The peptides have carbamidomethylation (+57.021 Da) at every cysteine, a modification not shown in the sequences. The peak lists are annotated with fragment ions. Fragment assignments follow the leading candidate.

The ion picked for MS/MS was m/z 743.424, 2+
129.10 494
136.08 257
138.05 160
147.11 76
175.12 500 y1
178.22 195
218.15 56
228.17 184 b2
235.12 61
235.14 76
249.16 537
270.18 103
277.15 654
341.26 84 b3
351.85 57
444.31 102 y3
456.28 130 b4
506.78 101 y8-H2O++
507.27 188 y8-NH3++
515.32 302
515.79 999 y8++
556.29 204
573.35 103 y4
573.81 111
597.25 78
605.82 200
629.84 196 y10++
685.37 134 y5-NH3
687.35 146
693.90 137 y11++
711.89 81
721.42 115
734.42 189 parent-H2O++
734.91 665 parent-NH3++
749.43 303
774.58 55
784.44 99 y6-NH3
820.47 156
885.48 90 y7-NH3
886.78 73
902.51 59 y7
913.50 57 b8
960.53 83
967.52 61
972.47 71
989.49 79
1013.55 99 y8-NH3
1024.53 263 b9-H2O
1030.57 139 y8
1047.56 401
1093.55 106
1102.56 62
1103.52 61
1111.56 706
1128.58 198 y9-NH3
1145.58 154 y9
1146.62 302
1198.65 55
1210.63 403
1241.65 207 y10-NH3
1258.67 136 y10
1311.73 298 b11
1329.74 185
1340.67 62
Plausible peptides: {"VKIDQTVEELRR": "almost certain, 99%"}
Chemical formula: C63H112N20O21 | Bond coverage: 8 of 11

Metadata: Sample source (organism): Macaca mulatta. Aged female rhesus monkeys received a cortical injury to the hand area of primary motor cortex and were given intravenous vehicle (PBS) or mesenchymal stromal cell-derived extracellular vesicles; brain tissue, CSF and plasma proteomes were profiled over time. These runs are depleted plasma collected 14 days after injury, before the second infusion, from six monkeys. The digesting enzyme was trypsin. How were the spectra acquired? On Orbitrap Fusion Lumos, using HCD.